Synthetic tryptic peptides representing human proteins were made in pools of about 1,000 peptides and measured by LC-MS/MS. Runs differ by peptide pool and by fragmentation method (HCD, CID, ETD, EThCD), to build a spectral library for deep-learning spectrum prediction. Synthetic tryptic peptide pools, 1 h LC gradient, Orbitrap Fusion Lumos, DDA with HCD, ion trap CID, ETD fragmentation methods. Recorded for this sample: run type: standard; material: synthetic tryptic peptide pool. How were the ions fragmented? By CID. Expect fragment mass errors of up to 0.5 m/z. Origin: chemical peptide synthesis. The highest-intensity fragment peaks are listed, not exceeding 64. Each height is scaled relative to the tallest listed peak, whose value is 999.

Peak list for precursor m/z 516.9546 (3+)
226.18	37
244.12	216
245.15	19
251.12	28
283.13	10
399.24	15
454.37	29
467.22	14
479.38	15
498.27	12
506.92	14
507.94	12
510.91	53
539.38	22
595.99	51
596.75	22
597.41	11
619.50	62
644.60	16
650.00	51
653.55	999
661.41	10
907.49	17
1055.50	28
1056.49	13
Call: IHEEREILGLDPK, secure, 99%
PTMs: none
Elemental formula: C68H113N19O22
Precursor error: +7.2 ppm
Bonds covered: 5 of 12
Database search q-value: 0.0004
Residues the ladder does not order: I1-H2, E3-I7, L8-G9, P12-K13
Assigned peaks: 226.18 y2-H2O | 244.12 y2 | 251.12 b2 | 539.38 b9^2 | 595.99 b10^2 | 650.00 y11^2 | 653.55 b11^2 | 907.49 b7